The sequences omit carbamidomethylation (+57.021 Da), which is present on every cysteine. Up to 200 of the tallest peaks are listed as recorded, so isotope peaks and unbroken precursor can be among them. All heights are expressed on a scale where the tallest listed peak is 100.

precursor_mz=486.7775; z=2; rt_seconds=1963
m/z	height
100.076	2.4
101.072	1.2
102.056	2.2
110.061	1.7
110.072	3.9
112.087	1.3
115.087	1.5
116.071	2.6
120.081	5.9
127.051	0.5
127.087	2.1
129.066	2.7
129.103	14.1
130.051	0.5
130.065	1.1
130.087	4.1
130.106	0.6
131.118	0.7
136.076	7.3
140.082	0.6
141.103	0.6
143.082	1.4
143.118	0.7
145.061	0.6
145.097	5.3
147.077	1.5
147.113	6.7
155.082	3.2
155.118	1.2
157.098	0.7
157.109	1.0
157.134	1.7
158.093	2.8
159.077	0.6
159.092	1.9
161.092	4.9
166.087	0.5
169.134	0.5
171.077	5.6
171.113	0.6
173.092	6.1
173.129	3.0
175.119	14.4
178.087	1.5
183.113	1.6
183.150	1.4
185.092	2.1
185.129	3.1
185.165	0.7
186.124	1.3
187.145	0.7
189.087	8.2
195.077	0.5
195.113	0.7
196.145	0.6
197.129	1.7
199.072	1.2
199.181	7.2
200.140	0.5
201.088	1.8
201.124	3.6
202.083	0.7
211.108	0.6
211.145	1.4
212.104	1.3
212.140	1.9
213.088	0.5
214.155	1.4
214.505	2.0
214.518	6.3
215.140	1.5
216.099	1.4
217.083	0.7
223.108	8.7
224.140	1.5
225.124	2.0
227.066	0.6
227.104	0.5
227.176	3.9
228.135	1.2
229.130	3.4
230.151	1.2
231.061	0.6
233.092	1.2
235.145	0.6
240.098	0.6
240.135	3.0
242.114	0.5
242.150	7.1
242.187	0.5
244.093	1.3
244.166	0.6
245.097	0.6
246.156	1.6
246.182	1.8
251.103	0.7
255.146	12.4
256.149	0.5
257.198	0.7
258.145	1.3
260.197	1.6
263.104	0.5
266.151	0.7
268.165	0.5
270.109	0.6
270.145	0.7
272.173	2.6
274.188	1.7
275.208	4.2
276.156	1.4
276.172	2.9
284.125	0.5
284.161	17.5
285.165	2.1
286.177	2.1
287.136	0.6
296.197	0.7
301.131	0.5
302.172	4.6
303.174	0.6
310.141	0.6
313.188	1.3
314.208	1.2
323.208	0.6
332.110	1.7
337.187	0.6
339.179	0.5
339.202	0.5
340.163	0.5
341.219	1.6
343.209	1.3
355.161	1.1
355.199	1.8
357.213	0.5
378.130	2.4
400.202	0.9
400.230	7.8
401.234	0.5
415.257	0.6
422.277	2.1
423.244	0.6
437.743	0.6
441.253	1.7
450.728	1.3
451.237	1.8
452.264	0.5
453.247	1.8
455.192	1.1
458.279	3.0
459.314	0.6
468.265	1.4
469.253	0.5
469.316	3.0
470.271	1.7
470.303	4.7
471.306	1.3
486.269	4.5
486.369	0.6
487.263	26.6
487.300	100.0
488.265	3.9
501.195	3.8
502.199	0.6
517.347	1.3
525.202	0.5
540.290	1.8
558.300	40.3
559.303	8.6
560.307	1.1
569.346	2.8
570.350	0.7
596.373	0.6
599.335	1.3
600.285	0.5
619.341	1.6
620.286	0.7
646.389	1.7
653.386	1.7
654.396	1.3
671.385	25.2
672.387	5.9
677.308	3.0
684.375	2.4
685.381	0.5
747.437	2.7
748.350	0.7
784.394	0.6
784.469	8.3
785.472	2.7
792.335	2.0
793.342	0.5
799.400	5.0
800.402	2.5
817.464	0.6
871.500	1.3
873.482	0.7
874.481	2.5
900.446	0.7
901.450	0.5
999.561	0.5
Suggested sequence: TSLLASGAPR (confident)
Modified residues: none
Molecular formula: C41H73N13O14
Theoretical neutral mass: 971.5400 Da
Mass error: +0.5 ppm
Intensity explained: 35%
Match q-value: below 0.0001
Species: Homo sapiens
Residues the ladder does not order: A5-S6
Explained peaks: [(175.119, "y_1 +R"), (272.173, "y_2 +P"), (343.209, "y_3 +A"), (400.230, "y_4 +G"), (558.300, "y_6 +AS"), (671.385, "y_7 +L"), (784.469, "y_8 +L"), (871.500, "y_9 +S"), (189.087, "b_2 +TS"), (302.172, "b_3 +L"), (415.257, "b_4 +L"), (157.109, "y_1-H2O"), (158.093, "y_1-NH3"), (255.146, "y_2-NH3"), (469.253, "y_5-H2O"), (540.290, "y_6-H2O"), (171.077, "b_2-H2O"), (284.161, "b_3-H2O"), (161.092, "a_2"), (101.072, "internal GA-CO"), (127.051, "internal SG-H2O"), (129.066, "internal GA"), (145.061, "internal SG"), (157.134, "internal LA-CO"), (159.077, "internal AS"), (173.129, "internal SL-CO"), (183.113, "internal SL-H2O"), (185.129, "internal LA"), (199.181, "internal LL-CO"), (201.124, "internal SL"), (216.099, "internal ASG"), (227.176, "internal LL"), (287.136, "internal ASGA"), (296.197, "internal SLL-H2O"), (314.208, "internal SLL"), (112.087, "Imm-R-NH3"), (256.149, "y_2-NH3 13C"), (285.165, "b_3-H2O 13C"), (303.174, "b_3 13C"), (401.234, "y_4 13C"), (559.303, "y_6 13C"), (560.307, "y_6 13C2"), (672.387, "y_7 13C"), (785.472, "y_8 13C")]

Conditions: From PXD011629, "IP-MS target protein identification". Monoclonal antibodies were used to immunoprecipitate their target proteins from cell culture extracts, maize or zebrafish tissue lysates. The specific bands, identified by comparison with a negative antibody control on SDS-PAGE and Western blot, were excised and analysed by LC-MS/MS to identify the antigen. Experimental condition: material: SDS-PAGE gel band of immunoprecipitate; treatment: immunoprecipitation with monoclonal antibody; extract: antibody pull-down, in-gel digest. Proteins were proteolysed with trypsin. The fragmentation method was HCD.